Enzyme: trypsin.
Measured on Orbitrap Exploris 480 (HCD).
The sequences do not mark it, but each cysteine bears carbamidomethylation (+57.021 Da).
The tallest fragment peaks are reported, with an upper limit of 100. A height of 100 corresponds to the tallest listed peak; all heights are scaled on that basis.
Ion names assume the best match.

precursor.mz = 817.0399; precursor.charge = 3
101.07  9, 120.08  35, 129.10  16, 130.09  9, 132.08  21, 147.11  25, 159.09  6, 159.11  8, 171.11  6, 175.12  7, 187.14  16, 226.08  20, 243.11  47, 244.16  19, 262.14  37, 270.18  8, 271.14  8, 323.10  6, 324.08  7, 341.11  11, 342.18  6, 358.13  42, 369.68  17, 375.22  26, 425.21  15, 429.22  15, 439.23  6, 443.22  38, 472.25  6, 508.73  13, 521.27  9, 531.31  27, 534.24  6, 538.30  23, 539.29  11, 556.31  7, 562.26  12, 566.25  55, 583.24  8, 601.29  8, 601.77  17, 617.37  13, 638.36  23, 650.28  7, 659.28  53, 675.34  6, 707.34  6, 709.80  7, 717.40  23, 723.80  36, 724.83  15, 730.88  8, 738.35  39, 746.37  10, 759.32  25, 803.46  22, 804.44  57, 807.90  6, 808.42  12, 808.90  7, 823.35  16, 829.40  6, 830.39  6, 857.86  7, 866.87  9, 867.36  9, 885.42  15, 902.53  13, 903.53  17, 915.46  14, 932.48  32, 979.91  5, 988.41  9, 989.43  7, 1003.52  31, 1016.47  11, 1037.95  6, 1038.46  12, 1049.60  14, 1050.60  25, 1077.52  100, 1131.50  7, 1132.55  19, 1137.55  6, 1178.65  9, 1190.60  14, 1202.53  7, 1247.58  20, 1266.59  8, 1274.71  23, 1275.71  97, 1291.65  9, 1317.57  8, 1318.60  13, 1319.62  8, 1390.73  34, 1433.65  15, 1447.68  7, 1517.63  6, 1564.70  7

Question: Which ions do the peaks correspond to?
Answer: immonium Q (101.07) | immonium F (120.08) | y1-H2O (129.10) | y1-NH3 (130.09) | y1 (147.11) | immonium W (159.09) | a2 (187.14) | y2 (262.14) | int(GVI) (270.18) | b6 2+ (369.68) | y3 (375.22) | b7 2+ (443.22) | b8 2+ (508.73) | y5 (531.31) | b9 2+ (566.25) | b5 (601.29) | b10 2+ (601.77) | b11 2+ (659.28) | y6 (717.40) | b12 2+ (723.80) | b6 (738.35) | b13 2+ (759.32) | b14 2+ (823.35) | b15-H2O 2+ (857.86) | b15 2+ (866.87) | b7 (885.42) | y8-NH3 (915.46) | y8 (932.48) | b17-NH3 2+ (979.91) | b17 2+ (988.41) | y9 (1003.52) | b8 (1016.47) | b18 2+ (1037.95) | b18 2+ iso1 (1038.46) | y10 (1132.55) | b10 (1202.53) | y11 (1247.58) | y13 (1433.65) | b13 (1517.63) | y14 (1564.70)

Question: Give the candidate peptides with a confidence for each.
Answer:
#1 TLDRDHFMDADEAQSWGVIDK: 99%
Another precursor seems to contribute: NQDPGAFVSVSGGGVLK (2+), giving b2 (243.11) | b3 (358.13) | y9 (803.46) | y10 (902.53) | y11 (1049.60) | y14 (1274.71)